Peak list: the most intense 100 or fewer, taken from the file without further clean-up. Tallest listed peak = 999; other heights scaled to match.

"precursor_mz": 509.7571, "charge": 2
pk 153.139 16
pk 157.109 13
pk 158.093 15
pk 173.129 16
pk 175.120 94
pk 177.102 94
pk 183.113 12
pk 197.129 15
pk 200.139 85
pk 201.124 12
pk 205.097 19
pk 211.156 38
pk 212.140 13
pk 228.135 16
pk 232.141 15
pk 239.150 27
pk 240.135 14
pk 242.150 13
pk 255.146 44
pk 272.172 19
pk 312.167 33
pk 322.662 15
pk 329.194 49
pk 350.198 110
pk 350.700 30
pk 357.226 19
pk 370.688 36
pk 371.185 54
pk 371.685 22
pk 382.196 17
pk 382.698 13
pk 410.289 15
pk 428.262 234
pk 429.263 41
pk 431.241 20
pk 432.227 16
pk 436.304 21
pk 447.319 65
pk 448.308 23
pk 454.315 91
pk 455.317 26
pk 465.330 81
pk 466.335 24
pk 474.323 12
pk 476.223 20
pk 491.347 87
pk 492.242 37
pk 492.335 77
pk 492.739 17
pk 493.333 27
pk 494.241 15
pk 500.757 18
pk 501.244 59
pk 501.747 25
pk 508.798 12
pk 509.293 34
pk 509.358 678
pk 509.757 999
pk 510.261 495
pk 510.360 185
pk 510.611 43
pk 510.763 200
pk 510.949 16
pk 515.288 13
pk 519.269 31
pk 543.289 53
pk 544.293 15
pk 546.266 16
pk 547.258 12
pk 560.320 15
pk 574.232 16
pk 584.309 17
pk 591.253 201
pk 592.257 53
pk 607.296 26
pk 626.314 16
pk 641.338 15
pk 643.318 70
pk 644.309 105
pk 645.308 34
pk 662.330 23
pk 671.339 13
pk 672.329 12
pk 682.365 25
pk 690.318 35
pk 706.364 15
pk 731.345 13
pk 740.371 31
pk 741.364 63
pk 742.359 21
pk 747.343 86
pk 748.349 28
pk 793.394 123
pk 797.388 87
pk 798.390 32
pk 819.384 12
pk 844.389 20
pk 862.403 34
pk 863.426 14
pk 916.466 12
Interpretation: GFDRDVGPR - firm
PTMs: none
Chemical formula: C43H67N15O14
Theoretical neutral mass: 1017.4992 Da
Mass error: +0.4 ppm
Intensity explained: 54%
Observed mass: 1017.500 Da
Peaks accounted for: [(157.109, "y1-H2O"), (158.093, "y1-NH3"), (175.120, "y1"), (177.102, "a2"), (205.097, "b2"), (255.146, "y2-NH3"), (272.172, "y2"), (312.167, "y3-NH3"), (329.194, "y3"), (350.198, "y6(2+)"), (350.700, "y6(2+) iso1"), (428.262, "y4"), (429.263, "y4 iso1"), (476.223, "b4"), (500.757, "prec-H2O(2+)"), (501.244, "prec-NH3(2+)"), (501.747, "prec-NH3(2+) iso1"), (509.757, "prec(2+)"), (510.261, "prec(2+) iso1"), (510.763, "prec(2+) iso2"), (543.289, "y5"), (544.293, "y5 iso1"), (574.232, "b5-NH3"), (591.253, "b5"), (592.257, "b5 iso1"), (662.330, "a6"), (682.365, "y6-NH3"), (690.318, "b6"), (747.343, "b7"), (748.349, "b7 iso1"), (797.388, "y7-NH3"), (798.390, "y7-NH3 iso1"), (844.389, "b8")]

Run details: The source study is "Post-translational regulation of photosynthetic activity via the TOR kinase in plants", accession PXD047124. The specimen is from Nicotiana benthamiana. Recorded for this sample: material: leaf; treatment: vehicle (DMSO). Proteins were subjected to digestion with trypsin. Acquisition: HCD on Q Exactive.